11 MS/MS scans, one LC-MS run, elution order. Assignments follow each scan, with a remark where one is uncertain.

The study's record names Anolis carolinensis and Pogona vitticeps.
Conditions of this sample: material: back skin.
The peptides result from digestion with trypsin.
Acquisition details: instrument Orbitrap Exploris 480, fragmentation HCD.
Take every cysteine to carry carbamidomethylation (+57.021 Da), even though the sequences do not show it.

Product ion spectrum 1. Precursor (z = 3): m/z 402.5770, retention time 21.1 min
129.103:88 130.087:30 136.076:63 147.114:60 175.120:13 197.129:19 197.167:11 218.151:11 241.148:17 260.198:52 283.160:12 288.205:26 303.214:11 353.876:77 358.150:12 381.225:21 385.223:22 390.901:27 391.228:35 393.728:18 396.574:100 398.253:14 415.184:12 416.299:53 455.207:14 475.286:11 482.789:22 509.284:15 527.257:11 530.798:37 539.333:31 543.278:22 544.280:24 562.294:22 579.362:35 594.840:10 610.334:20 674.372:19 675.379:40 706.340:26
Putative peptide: QLRQTYIRK
Estimated probability: 0.99
From protein: Myosin-binding protein C, fast-type isoform X1 (MYBPC2, A0A6J0UT60)
Labelled peaks: 129.103 (y1-H2O), 130.087 (y1-NH3), 136.076 (imm(Y)), 147.114 (y1), 303.214 (y2), 381.225 (b3-NH3), 396.574 (parent-H2O+++), 398.253 (b3), 416.299 (y3), 482.789 (y7++), 509.284 (b4-NH3), 539.333 (y8++), 579.362 (y4), 610.334 (b5-NH3)

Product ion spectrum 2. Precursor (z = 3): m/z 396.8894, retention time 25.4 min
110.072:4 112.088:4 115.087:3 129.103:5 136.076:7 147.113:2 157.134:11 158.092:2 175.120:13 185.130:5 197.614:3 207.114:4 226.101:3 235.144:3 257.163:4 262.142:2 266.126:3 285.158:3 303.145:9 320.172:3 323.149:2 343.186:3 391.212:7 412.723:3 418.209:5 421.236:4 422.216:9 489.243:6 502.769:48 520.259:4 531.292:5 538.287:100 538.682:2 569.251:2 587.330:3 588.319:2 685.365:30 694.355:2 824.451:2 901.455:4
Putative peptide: LAYRPVAGGER
Estimated probability: 0.50
Other possibilities: IAYRPVAGGER [0.50]
These differ only by I and L, which have the same mass.
Labelled peaks, taking the likeliest candidate: 112.088 (imm(R-NH3)), 136.076 (imm(Y)), 157.134 (a2), 158.092 (y1-NH3), 175.120 (y1), 185.130 (b2), 285.158 (VAGG internal), 320.172 (YR internal), 343.186 (y7++), 391.212 (parent-NH3+++), 412.723 (y8-NH3++), 418.209 (y4), 421.236 (y8++), 489.243 (y5), 502.769 (y9++), 538.287 (y10++), 685.365 (y7)

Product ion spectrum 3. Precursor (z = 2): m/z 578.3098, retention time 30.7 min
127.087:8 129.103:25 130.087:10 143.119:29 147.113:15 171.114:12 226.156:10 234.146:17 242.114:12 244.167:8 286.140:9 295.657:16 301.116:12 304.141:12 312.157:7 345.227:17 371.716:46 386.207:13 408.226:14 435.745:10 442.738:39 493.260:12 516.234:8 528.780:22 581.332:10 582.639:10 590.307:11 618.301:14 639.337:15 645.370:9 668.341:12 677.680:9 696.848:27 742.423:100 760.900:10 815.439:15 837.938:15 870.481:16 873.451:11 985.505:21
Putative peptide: GLDGAPGKDGLR
Estimated probability: 0.90
From protein: Collagen alpha-1(I) chain isoform X1 (COL1A1, A0A6J0TM70)
Labelled peaks: 143.119 (a2), 171.114 (b2), 286.140 (b3), 345.227 (y3), 371.716 (y7++), 435.745 (y9++), 493.260 (y10++), 645.370 (y6), 742.423 (y7), 870.481 (y9), 985.505 (y10)

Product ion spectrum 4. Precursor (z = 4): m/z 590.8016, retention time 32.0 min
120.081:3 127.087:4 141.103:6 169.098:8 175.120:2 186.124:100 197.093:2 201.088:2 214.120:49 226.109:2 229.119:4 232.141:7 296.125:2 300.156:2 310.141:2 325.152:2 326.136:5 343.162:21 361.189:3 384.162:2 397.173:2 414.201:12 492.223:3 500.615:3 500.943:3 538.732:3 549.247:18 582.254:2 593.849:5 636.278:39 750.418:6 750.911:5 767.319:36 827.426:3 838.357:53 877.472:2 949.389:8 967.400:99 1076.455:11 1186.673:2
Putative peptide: FGQSQPSEPTDPVITKEDKTR
Estimated probability: 0.60
Labelled peaks: 120.081 (imm(F)), 175.120 (y1), 500.615 (y13+++), 593.849 (y10++), 750.418 (y13++), 877.472 (y7), 1186.673 (y10)

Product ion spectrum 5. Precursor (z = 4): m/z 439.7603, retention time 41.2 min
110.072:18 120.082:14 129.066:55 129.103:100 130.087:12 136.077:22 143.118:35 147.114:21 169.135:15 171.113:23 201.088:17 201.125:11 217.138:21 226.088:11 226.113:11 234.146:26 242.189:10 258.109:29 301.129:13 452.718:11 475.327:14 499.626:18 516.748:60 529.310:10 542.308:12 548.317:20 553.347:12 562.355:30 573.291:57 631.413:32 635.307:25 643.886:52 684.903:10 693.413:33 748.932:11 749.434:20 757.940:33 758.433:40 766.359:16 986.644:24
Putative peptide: IGAEVYHNLKGVIKSK
Estimated probability: 0.99
From protein: Beta-enolase (ENO3, A0ABM5EJR9)
Labelled peaks: 110.072 (imm(H)), 129.066 (GA internal), 129.103 (y1-H2O), 130.087 (y1-NH3), 136.077 (imm(Y)), 143.118 (a2), 147.114 (y1), 171.113 (b2), 201.088 (AE internal), 234.146 (y2), 242.189 (LK internal), 258.109 (GAE internal), 301.129 (YH internal), 475.327 (y4), 529.310 (y14+++), 548.317 (y15+++), 553.347 (y10-H2O++), 562.355 (y10++), 631.413 (y6), 643.886 (y11++), 684.903 (y12-NH3++), 693.413 (y12++), 748.932 (y13-H2O++), 749.434 (y13-NH3++), 757.940 (y13++), 986.644 (y9)

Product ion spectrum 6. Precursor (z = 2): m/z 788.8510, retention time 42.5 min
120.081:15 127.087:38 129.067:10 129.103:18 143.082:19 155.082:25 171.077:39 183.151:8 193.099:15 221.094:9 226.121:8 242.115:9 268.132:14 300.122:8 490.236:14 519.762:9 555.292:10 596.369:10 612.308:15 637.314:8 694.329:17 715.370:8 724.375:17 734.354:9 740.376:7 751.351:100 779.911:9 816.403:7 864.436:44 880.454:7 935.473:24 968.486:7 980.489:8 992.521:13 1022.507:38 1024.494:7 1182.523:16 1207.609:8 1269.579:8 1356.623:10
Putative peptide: GYSSCSAIGGFGGGGSR
Estimated probability: 0.99
From protein: Keratin, type II cytoskeletal cochleal-like (LOC110090297, A0A6J0VFV2)
Labelled peaks: 120.081 (imm(F)), 193.099 (a2), 221.094 (b2), 490.236 (y6), 637.314 (y7), 694.329 (y8), 751.351 (y9), 864.436 (y10), 935.473 (y11), 1022.507 (y12), 1182.523 (y13), 1269.579 (y14), 1356.623 (y15)

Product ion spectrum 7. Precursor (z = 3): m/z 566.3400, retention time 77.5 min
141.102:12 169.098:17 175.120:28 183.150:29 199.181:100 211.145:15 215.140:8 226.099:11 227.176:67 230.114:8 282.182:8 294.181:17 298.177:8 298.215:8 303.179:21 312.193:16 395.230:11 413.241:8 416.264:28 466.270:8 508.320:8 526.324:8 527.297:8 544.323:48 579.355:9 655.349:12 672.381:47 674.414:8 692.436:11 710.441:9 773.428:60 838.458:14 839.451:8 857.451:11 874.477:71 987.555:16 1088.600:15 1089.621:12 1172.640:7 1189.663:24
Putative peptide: LIAPITTLTTQQIQR
Estimated probability: 0.99
From protein: Collagen alpha-3(VI) chain isoform X2 (COL6A3, A0A6J0UD58)
Labelled peaks: 141.102 (AP-CO internal), 169.098 (AP internal), 175.120 (y1), 183.150 (PI-CO internal), 199.181 (a2), 211.145 (PI internal), 215.140 (IT internal), 227.176 (b2), 230.114 (TQ internal), 282.182 (IAP internal), 294.181 (PIT-H2O internal), 298.215 (b3), 303.179 (y2), 312.193 (PIT internal), 413.241 (PITT internal), 416.264 (y3), 526.324 (PITTL internal), 527.297 (y4-NH3), 544.323 (y4), 655.349 (y5-NH3), 672.381 (y5), 692.436 (b7-H2O), 710.441 (b7), 773.428 (y6), 857.451 (y7-NH3), 874.477 (y7), 987.555 (y8), 1088.600 (y9), 1172.640 (y10-NH3), 1189.663 (y10)

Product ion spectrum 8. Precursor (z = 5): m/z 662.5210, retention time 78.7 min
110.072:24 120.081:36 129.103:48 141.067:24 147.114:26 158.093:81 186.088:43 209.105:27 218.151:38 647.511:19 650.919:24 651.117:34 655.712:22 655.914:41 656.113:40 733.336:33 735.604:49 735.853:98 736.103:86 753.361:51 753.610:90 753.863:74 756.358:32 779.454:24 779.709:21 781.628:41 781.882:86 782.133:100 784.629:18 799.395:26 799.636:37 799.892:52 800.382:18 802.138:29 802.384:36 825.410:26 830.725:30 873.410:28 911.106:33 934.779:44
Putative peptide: NALAHALQSARHDCDLLREQFEEEQEAK
Estimated probability: 0.90
Labelled peaks: 110.072 (imm(H)), 120.081 (imm(F)), 129.103 (y1-H2O), 147.114 (y1), 158.093 (a2), 186.088 (b2), 218.151 (y2), 733.336 (y6), 830.725 (y20+++), 873.410 (y21+++), 911.106 (y22+++), 934.779 (y23+++)

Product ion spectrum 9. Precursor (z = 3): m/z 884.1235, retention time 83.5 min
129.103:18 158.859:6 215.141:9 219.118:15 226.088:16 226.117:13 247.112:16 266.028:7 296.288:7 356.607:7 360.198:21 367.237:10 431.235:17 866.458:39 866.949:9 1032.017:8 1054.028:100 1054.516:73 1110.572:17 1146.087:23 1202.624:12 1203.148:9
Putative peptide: M[+15.9949]VLALPYDTPVPGYRNNIVNTMR
Estimated probability: 0.60
Labelled peaks: 219.118 (a2), 247.112 (b2), 360.198 (b3), 367.237 (b4-CH4SO), 431.235 (b4), 866.458 (y15++), 1054.028 (y18++), 1110.572 (y19++), 1146.087 (y20++), 1202.624 (y21++)

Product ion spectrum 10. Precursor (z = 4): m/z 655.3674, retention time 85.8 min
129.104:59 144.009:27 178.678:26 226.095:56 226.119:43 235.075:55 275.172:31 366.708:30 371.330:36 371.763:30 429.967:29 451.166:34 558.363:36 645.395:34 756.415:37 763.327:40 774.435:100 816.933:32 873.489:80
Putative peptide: SM[+15.9949]SFPGIRKPISVSELVESGIIQK
Estimated probability: 0.90
From protein: Desmoplakin isoform X1 (DSP, A0ABM5GAM5)
Labelled peaks: 129.104 (y1-H2O), 235.075 (b2), 275.172 (y2), 451.166 (b4-H2O), 558.363 (y5), 645.395 (y6), 756.415 (y7-H2O), 774.435 (y7), 816.933 (b15++)

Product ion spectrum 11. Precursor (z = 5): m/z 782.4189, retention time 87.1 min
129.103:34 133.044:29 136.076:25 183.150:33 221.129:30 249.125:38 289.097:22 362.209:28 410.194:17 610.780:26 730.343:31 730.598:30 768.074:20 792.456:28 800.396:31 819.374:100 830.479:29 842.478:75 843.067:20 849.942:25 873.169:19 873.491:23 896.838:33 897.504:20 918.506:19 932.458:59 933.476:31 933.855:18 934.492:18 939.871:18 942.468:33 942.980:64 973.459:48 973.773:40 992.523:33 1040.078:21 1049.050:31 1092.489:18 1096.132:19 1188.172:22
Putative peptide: ASNRFGADICQAELAIIDKPHFIKELQPVQSAVNK
Estimated probability: 0.90
From protein: Titin (TTN, A0ABM5EUM0)
Labelled peaks: 129.103 (y1-H2O), 133.044 (imm(C(cam))), 410.194 (b8++), 610.780 (b11++), 792.456 (y21+++), 819.374 (b8), 842.478 (y8), 873.169 (y23+++), 896.838 (y24+++), 932.458 (b9), 942.468 (b25+++), 973.459 (b18++), 1092.489 (b10), 1096.132 (y19++), 1188.172 (y21++)